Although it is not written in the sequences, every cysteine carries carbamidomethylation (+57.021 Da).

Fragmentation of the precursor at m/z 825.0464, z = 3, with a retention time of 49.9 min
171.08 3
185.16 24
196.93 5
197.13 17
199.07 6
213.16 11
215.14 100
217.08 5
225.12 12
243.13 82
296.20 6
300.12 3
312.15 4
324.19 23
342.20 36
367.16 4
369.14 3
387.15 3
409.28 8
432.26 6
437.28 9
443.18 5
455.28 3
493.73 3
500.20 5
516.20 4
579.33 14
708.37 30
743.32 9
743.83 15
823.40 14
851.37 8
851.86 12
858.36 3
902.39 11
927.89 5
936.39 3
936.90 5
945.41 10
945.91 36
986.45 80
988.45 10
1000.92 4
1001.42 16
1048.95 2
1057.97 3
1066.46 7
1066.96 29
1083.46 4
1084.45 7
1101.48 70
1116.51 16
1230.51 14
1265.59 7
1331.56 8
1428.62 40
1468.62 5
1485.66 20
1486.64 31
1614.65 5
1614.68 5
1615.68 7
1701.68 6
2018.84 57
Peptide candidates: {"EIVIESTSEGPTEN[+0.9840]YDEFREK": "99%"}
Modified residues: deamidation on N14 | Chemical formula: C106H161N25O43 | Calculated monoisotopic mass: 2472.1180 Da | Mass error: -0.3 ppm | Share of listed intensity explained: 75% | Cleavages seen: 16 of 20 | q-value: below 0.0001 | Precursor neutral mass: 2472.117 Da | Stretches of unproven order: E1-I2, S6-T7, R19-K21
Matched peaks:
185.16: internal-IV-CO
199.07: internal-ES-H2O
213.16: internal-IV
215.14: a2
217.08: internal-ES
225.12: b2-H2O
243.13: b2
324.19: b3-H2O
342.20: b3
432.26: y3
437.28: b4-H2O
443.18: internal-PTEN[+0.9840]
455.28: b4
493.73: y7++
579.33: y4
708.37: y5
743.32: y12++
823.40: y6
851.37: y14++
936.39: y16-H2O++
936.90: y16-NH3++
945.41: y16++
986.45: y7
1000.92: y17-H2O++
1001.42: y17-NH3++
1057.97: y18-NH3++
1066.46: y18++
1083.46: y8-H2O
1084.45: y8-NH3
1101.48: y8
1230.51: y9
1331.56: y10
1428.62: y11
1468.62: y12-NH3
1485.66: y12
1614.68: y13
1615.68: y13 M+1
2018.84: y17

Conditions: The sample originates from Sordaria macrospora. Sample conditions: strain: R19027 (wild type); genotype: wild type; genome: PRJNA391581; material: mycelium; time: 7 days; medium: BMM liquid medium; method: trypsin digestion, pH 8. Protein digestion was performed with trypsin.